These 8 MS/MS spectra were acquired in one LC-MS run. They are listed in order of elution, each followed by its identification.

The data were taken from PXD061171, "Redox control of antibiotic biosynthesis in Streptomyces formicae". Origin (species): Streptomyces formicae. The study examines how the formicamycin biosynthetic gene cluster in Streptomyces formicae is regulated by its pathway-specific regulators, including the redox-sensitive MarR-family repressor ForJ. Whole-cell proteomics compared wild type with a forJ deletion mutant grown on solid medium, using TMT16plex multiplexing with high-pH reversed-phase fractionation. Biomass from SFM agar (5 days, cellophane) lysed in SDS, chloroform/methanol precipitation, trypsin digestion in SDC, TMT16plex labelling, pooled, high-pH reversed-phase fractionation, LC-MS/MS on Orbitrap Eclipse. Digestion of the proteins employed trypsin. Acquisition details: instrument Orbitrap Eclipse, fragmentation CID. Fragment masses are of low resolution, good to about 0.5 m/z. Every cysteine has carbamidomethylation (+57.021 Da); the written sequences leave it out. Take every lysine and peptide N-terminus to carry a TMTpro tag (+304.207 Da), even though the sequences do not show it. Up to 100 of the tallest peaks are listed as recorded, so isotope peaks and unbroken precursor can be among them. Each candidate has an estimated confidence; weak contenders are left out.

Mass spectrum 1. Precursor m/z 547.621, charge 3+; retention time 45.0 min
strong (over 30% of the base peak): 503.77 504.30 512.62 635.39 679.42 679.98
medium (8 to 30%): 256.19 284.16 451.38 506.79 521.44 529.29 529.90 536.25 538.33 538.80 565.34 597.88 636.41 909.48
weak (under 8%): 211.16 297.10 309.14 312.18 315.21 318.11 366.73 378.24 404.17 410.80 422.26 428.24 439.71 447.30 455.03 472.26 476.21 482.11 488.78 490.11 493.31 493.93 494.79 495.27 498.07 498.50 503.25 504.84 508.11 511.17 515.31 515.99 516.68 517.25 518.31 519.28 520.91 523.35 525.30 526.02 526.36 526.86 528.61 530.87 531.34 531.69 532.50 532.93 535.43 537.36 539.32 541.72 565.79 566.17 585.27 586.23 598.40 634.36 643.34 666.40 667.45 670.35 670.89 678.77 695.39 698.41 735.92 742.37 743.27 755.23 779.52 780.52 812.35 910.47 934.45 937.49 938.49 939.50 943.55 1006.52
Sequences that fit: {"ACVPPGGISGEHR": "confident"}
Molecular formula: C63[13C]7H114N20[15N]2O21S
Explained intensity: 28%
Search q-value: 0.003
Protein match: Cupin type-2 domain-containing protein (KY5_0703, A0A291Q1W4)
Location: 47-59
What each peak is:
mz,ion
503.77,y10^2+
635.39,b3
536.25,b2
909.48,y9
636.41,b3 M+1
529.29,b8^2+
585.27,y5
1006.52,y10
910.47,y9 M+1
698.41,y6
812.35,y8
943.55,b7
312.18,y2
586.23,y5 M+1
537.36,b2 M+1

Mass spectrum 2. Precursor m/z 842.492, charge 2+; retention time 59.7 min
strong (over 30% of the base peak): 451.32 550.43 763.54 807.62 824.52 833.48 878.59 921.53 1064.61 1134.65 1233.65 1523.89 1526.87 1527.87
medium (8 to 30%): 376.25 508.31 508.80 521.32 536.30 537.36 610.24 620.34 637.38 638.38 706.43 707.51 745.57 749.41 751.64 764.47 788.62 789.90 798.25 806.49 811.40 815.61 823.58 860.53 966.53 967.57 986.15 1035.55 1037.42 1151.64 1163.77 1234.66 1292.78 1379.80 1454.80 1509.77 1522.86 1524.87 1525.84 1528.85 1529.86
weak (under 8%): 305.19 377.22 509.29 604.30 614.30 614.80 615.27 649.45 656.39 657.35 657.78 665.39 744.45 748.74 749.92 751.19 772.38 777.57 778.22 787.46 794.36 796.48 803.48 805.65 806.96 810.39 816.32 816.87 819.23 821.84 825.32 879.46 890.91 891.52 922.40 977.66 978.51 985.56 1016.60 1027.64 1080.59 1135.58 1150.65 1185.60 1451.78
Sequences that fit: {"SEVSVDGGVVK": "confident"}
Molecular formula: C61[13C]14H128N14[15N]4O24
Explained intensity: 44%
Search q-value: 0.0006
Protein match: Electron transfer flavoprotein subunit beta (KY5_0897c, A0A291Q352)
Location: 147-157
What each peak is:
mz,ion
763.54,y5
921.53,b6
1233.65,b10
451.32,y1
1134.65,b9
833.48,p-H2O^2+
1064.61,y8
550.43,y2
878.59,y6
620.34,b3
806.49,b5
521.32,b2
1163.77,y9
707.51,b4
1234.66,b10 M+1
764.47,y5 M+1
1035.55,b8
706.43,y4
1292.78,y10
745.57,y5-H2O
860.53,y6-H2O
1135.58,b9 M+1
978.51,b7
977.66,y7
879.46,y6 M+1
922.40,b6 M+1
649.45,y3

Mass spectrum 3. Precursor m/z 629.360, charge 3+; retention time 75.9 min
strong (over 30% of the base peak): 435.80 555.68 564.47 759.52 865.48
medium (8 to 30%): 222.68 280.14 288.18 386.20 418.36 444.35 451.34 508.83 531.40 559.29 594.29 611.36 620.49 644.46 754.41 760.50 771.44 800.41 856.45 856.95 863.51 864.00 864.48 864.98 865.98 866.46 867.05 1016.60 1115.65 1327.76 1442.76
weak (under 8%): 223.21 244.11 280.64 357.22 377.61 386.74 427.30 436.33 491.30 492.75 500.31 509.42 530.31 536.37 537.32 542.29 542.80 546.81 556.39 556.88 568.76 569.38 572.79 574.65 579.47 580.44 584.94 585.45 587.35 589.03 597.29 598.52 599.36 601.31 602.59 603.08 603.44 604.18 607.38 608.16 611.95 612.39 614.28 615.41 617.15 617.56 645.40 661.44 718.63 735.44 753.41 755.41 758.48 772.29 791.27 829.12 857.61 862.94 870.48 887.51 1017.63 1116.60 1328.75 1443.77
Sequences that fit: {"LLLDQEVPDDLRR": "confident"}
Molecular formula: C76[13C]7H141N21[15N]2O26
Explained intensity: 49%
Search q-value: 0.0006
Protein match: Uncharacterized protein (KY5_6299c, A0A291QIG5)
Location: 10-22
What each peak is:
mz,ion
564.47,y9^2+
759.52,b4
435.80,y7^2+
1016.60,b6
771.44,y6
280.14,y4^2+
386.20,y6^2+
760.50,b4 M+1
644.46,b3
754.41,y6-NH3
531.40,b2
856.95,b12^2+
222.68,y3^2+
1115.65,b7
508.83,b6^2+
559.29,y4
1327.76,b9
444.35,y3
1442.76,b10
418.36,b1
753.41,y6-H2O
1017.63,b6 M+1
887.51,b5
542.29,y4-NH3
772.29,y6 M+1
755.41,y6-NH3 M+1
1328.75,b9 M+1
1116.60,b7 M+1
870.48,y7
1443.77,b10 M+1
645.40,b3 M+1

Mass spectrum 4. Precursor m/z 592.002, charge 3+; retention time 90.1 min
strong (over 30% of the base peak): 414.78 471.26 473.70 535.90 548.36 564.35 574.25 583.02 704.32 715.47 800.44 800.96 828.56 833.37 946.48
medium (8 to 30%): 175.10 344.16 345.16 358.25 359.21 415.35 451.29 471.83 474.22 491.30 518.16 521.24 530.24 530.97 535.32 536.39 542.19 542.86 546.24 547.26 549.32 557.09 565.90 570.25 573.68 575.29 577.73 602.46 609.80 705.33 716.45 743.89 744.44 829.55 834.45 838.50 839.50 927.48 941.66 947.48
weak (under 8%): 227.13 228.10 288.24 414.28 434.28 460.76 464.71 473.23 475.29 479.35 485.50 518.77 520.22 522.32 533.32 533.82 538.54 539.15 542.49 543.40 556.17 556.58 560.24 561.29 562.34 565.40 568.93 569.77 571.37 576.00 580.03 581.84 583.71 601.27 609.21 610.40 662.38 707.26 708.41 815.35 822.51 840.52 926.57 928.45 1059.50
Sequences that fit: {"PSLLLIEDDDAIR": "confident"}
Molecular formula: C72[13C]7H133N17[15N]2O26
Explained intensity: 46%
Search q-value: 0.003
Protein match: Putative two-component system response regulator (KY5_5036c, A0A291QEZ7)
Location: 5-17
What each peak is:
mz,ion
471.26,b6^2+ or b2-H2O
833.37,y7
574.25,a3
828.56,b5
704.32,y6
715.47,b4
800.44,b12^2+
535.90,b7^2+
473.70,y8^2+
946.48,y8
834.45,y7 M+1
743.89,b11^2+
602.46,b3
829.55,b5 M+1
474.22,y4
530.24,y9^2+
705.33,y6 M+1
947.48,y8 M+1
359.21,y3
716.45,b4 M+1
175.10,y1
941.66,b6
815.35,y7-H2O
288.24,y2
475.29,y4 M+1
1059.50,y9
708.41,b10^2+

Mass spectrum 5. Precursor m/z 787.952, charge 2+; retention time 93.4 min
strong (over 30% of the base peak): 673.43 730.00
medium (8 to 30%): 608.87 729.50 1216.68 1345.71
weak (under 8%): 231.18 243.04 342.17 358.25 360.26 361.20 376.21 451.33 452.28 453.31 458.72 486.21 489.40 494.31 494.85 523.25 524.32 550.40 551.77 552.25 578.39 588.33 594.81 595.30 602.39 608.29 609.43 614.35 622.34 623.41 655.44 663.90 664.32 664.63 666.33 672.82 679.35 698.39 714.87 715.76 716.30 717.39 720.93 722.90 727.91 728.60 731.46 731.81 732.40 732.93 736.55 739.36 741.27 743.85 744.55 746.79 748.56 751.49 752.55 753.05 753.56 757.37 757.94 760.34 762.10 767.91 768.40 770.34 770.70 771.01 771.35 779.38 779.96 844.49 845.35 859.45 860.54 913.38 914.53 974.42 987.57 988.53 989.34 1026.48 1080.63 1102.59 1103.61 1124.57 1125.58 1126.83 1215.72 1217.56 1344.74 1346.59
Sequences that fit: {"ALLEQGADIEIV": "probable"}
Molecular formula: C64[13C]7H120N14[15N]2O23
Explained intensity: 2%
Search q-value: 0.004
What each peak is:
mz,ion
1215.72,b9
1344.74,b10

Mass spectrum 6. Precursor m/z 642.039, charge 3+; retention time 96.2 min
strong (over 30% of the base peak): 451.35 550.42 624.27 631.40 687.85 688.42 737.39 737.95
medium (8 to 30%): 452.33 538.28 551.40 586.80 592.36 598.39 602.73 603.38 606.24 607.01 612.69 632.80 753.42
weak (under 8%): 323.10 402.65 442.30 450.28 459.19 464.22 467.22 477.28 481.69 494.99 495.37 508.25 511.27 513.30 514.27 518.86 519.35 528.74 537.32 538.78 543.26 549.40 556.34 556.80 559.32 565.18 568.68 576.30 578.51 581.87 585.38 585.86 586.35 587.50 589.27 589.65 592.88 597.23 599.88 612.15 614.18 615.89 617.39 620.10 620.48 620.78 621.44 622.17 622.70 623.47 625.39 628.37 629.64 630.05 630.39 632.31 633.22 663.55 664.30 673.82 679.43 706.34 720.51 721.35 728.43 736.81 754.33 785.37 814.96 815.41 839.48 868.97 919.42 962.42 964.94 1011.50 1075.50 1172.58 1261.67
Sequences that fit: {"TAPSDWLEGLVK": "confident"}
Molecular formula: C76[13C]14H144N16[15N]4O25
Explained intensity: 48%
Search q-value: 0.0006
What each peak is:
mz,ion
737.39,b11^2+
451.35,y1
687.85,b10^2+
550.42,y2
631.40,b9^2+
602.73,b8^2+
452.33,y1 M+1
538.28,b7^2+
551.40,y2 M+1
632.80,y8^2+
720.51,y4
477.28,b2
663.55,y3
1075.50,b7
1261.67,b9
721.35,y4 M+1

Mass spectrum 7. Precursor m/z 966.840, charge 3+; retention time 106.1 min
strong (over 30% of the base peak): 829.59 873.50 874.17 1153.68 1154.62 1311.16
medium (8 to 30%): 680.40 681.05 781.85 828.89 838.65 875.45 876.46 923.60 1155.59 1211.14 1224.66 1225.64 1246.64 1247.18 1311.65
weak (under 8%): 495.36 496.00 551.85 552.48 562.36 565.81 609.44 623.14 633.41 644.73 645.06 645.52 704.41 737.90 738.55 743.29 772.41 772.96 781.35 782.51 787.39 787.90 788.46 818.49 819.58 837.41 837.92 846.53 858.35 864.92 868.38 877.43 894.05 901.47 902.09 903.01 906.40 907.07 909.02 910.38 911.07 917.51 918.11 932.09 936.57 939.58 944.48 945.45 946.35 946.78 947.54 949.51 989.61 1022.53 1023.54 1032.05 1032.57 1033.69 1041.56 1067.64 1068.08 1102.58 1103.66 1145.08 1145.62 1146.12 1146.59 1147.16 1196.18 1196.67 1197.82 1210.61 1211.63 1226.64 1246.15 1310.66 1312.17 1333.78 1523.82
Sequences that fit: {"SVAAAGDIIDAADSLAPTHPELAEFL": "probable"}
Molecular formula: C123[13C]7H205N29[15N]2O43
Explained intensity: 28%
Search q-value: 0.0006
Protein match: Putative DNA-binding protein (KY5_4075c, A0A291QCA2)
Location: 137-162
What each peak is:
mz,ion
1153.68,y10
873.50,b16^2+
1311.16,b24^2+
828.89,b15-H2O^2+
680.40,b12^2+
1224.66,y11
1246.64,b23^2+
781.85,b14^2+
1102.58,b9
989.61,b8
1103.66,b9 M+1
818.49,y7
633.41,b4
562.36,b3

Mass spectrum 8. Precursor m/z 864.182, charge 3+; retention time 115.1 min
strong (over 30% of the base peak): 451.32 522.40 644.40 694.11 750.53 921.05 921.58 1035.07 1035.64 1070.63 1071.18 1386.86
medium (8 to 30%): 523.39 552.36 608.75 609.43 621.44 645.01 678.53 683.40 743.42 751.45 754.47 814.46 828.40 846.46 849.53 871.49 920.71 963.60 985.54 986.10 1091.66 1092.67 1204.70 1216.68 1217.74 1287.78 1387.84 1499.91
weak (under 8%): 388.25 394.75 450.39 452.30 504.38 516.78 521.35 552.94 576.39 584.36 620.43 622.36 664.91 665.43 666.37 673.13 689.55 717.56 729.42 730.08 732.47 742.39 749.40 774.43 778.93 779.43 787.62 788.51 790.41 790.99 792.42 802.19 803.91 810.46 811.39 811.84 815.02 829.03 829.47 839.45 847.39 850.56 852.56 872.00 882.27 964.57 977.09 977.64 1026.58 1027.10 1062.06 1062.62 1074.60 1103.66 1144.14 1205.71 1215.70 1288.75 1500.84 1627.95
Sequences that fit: {"TAVLVEDAIAVLQNVEVAK": "confident"}
Molecular formula: C104[13C]14H202N24[15N]4O35
Explained intensity: 63%
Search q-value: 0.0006
Protein match: cAMP-binding proteins-catabolite gene activator and regulatory subunit of cAMP-dependent protein kinase (KY5_2744, A0A291Q809)
Location: 439-457
What each peak is:
mz,ion
921.05,b15^2+
522.40,y2
750.53,y4
694.11,b11^2+
451.32,y1
644.40,b10^2+
1386.86,b11
1035.07,b17^2+
1070.63,b18^2+
608.75,b9^2+
621.44,y3
985.54,b16^2+
1387.84,b11 M+1
963.60,y6
1091.66,y7
1216.68,b9
552.36,b8^2+
751.45,y4 M+1
849.53,y5
1287.78,b10
1499.91,b12
1204.70,y8
523.39,y2 M+1
871.49,b14^2+
814.46,b13^2+
1092.67,y7 M+1
1217.74,b9 M+1
964.57,y6 M+1
1500.84,b12 M+1
788.51,b5
452.30,y1 M+1
1103.66,b8
689.55,b4
732.47,y4-H2O
1288.75,b10 M+1
576.39,b3
1627.95,b13
1205.71,y8 M+1
622.36,y3 M+1
1074.60,y7-NH3
850.56,y5 M+1
504.38,y2-H2O